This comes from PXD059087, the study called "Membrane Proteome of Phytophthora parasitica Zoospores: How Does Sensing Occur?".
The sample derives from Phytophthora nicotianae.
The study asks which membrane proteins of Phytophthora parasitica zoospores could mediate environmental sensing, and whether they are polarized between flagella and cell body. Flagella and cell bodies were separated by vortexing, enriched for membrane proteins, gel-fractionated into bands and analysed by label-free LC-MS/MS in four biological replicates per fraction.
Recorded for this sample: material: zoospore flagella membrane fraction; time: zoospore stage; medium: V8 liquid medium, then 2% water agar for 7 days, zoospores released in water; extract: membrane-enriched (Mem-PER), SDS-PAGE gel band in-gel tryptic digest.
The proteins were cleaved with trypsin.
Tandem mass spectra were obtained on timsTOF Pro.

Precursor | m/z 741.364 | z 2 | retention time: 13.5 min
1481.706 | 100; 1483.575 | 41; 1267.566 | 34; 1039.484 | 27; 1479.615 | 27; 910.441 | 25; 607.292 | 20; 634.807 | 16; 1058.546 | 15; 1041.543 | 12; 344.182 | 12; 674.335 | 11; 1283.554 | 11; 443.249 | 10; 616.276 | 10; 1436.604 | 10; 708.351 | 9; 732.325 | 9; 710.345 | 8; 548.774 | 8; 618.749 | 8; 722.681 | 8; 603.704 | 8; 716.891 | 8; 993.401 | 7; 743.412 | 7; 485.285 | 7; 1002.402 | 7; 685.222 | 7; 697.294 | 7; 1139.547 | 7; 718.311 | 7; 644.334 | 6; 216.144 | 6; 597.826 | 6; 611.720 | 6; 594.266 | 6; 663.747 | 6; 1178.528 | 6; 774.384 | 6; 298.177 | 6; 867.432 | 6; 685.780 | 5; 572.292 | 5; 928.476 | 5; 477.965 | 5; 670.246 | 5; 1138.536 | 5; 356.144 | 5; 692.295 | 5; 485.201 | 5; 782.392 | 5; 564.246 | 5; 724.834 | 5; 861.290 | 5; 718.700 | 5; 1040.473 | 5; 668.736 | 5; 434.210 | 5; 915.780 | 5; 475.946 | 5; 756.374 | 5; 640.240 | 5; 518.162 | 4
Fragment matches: [(607.292, "y5"), (708.351, "y6"), (910.441, "y8"), (1039.484, "y9"), (1138.536, "y10"), (1267.566, "y11"), (344.182, "b3"), (443.249, "b4"), (572.292, "b5"), (774.384, "b7"), (756.374, "b7-H2O"), (1139.547, "y10 iso1")]
First choice: TIEVETTTETETK, probability 99%
PTMs: none
Formula: C61H104N14O28